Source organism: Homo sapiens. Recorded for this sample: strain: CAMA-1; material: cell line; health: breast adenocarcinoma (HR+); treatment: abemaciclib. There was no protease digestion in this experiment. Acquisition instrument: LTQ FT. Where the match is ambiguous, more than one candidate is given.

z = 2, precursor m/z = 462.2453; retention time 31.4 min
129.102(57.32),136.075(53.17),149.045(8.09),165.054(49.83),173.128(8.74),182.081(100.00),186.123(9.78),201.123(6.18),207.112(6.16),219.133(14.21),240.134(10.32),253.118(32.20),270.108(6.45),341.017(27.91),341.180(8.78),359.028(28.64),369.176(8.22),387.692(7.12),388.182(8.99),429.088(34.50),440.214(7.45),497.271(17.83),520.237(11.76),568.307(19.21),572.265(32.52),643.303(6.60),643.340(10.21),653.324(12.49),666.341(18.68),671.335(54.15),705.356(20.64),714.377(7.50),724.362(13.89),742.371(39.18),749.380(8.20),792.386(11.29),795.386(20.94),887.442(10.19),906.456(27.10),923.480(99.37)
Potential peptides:
#1 KEFDGKSL 0.90
Mods: none
Formula: C41H66N10O14
Calculated mass: 922.4760 Da
Error: +0.1 ppm
Explained intensity: 25%
Precursor neutral mass: 922.476 Da
Residues the ladder does not order: F3-D4, G5-K6
What each peak is: y2-H2O 201.123 | y2 219.133 | b2-H2O 240.134 | b7-H2O²⁺ 387.692 | b3-NH3 388.182 | b4 520.237 | y6 666.341 | b6 705.356 | b7 792.386 | y7 795.386 | prec 923.480